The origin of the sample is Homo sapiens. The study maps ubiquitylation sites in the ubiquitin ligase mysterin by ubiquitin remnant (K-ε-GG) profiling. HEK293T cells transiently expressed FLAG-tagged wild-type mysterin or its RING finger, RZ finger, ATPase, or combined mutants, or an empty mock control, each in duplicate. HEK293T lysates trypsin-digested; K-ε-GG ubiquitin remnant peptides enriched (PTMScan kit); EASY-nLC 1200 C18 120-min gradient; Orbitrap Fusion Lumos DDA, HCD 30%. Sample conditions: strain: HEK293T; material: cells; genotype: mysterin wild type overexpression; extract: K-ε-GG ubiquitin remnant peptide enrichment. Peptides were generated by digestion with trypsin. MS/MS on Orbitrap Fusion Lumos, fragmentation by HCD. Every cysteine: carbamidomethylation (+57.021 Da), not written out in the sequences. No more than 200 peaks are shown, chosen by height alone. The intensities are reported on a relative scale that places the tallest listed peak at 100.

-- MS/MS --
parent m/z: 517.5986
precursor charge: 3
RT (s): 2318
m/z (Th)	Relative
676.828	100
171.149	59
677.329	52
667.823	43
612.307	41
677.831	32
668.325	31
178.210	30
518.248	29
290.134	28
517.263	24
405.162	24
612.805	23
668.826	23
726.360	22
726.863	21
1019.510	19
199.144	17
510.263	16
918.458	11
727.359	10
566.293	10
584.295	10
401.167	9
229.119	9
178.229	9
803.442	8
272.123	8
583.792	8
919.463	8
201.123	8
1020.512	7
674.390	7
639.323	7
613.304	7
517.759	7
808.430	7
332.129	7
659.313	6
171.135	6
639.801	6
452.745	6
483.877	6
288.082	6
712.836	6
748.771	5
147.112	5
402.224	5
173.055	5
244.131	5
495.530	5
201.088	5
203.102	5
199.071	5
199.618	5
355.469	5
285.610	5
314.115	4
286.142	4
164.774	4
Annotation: 147.112: y1 | 171.149: a2 | 199.144: b2 | 201.123: int VE-CO | 229.119: int VE | 286.142: int VEG | 402.224: y5++ | 510.263: y7++ | 583.792: y8++ | 584.295: y8++ iso1 | 612.307: y9++ | 612.805: y9++ iso1 | 613.304: y9++ iso2 | 667.823: y10-H2O++ | 668.325: y10-H2O++ iso1 | 668.826: y10-H2O++ iso2 | 674.390: y4 | 676.828: y10++ | 677.329: y10++ iso1 | 677.831: y10++ iso2 | 726.360: y11++ | 726.863: y11++ iso1 | 727.359: y11++ iso2 | 803.442: y5 | 918.458: y6 | 919.463: y6 iso1 | 1019.510: y7 | 1020.512: y7 iso1
Top candidate: VVEGFTDEEK[GG]RK - fairly confident, 90% / VVEGFTDEEKRK[GG] - doubtful, 5%
Modified residues: a diglycine remnant of ubiquitin on K10 | Formula: C66H107N19O24 | Theoretical neutral mass: 1549.7736 Da | Precursor mass error: +0.2 ppm | Matched intensity: 67% | Cleavages seen: 9 of 11 | Protein: Ubiquitin-protein ligase E3C (UBE3C, Q15386) | Residues: 999-1010 | Order not fixed by the main ion series: E9-R11